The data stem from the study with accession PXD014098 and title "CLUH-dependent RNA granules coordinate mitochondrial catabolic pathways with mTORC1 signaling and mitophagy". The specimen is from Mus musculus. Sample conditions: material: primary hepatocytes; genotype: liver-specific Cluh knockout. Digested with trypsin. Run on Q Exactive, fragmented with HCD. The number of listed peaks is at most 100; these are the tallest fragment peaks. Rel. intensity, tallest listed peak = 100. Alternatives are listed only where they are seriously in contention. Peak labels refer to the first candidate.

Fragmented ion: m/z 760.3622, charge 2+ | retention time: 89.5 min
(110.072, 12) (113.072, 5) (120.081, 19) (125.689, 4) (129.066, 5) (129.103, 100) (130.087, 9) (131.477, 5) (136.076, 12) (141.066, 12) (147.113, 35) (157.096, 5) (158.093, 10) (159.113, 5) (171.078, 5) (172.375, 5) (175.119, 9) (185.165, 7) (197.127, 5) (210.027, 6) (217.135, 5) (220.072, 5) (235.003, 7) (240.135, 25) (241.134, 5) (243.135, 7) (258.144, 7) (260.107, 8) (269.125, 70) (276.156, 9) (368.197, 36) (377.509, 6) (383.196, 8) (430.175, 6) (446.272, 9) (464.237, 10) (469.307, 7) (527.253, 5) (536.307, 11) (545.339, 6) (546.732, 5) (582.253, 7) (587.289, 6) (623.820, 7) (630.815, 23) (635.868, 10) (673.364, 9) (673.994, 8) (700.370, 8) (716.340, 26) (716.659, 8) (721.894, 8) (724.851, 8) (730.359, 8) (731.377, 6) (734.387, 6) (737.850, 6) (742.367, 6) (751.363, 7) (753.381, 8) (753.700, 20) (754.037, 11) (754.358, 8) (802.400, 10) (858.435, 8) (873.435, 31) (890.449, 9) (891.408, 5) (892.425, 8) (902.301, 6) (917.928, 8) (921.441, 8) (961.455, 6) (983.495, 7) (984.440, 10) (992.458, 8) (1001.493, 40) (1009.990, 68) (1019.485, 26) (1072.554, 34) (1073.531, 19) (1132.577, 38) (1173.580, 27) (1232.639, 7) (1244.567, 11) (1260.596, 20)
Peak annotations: y1 147.113; y2 276.156; y4 536.307; y5 673.364; y6 802.400; y7 873.435; y8 1001.493; y9 1072.554; y10 1173.580; y10++ 587.289; y11++ 630.815; y13++ 724.851; b2 129.066; b3 260.107; b10 984.440; b12 1244.567; y1-H2O 129.103; y1-NH3 130.087; y2-H2O 258.144; y8-H2O 983.495; y13-NH3++ 716.340; b5-H2O 430.175; precursor-H2O++ 751.363; imm H 110.072; imm F 120.081
First choice: AGMSTAQAQ[Deamidated]HFLEK, probability 95%
PTMs: deamidation on Q9
Share of listed intensity explained: 41%
Cleavages seen: 12 of 13
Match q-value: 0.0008
Protein match: Glutathione S-transferase kappa 1 (Gstk1, Q9DCM2)
Protein positions: 145-158
Species: Mus musculus
Neutral mass: 1518.710 Da